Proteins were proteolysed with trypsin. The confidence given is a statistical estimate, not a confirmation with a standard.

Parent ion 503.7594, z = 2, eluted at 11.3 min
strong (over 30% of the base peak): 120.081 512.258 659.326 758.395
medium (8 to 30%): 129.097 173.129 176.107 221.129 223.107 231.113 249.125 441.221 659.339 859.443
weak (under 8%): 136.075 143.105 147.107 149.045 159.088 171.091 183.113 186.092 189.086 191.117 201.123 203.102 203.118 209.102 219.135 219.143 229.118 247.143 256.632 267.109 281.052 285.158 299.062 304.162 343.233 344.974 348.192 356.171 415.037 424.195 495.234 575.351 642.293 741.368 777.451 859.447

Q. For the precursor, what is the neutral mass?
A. From (m/z − 1.00728) × 2 we get 1005.504 Da.

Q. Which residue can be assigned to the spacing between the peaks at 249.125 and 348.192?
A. The difference is 99.067, which corresponds to valine (V), residue mass 99.068.

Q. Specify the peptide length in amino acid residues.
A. Number of residues: 8.

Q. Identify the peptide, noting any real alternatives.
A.
- FTVFAHER	0.99

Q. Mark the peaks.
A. 659.326 [y5], 758.395 [y6], 120.081 [imm. F], 512.258 [y4], 221.129 [a2], 231.113 [b2-H2O], 859.443 [y7], 249.125 [b2], 173.129 [int. TV-CO], 441.221 [y3], 201.123 [int. TV], 304.162 [y2], 741.368 [y6-NH3], 495.234 [y4-NH3], 424.195 [y3-NH3], 183.113 [int. TV-H2O], 256.632 [y4^2], 356.171 [int. FAH], 348.192 [b3], 247.143 [int. VF], 209.102 [int. AH], 267.109 [int. HE]

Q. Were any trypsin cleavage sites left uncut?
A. No missed cleavages.

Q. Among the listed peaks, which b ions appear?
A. b2 and b3.

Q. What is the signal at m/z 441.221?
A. m/z 441.221, ion y3, the last 3 residues (HER), charge 1+.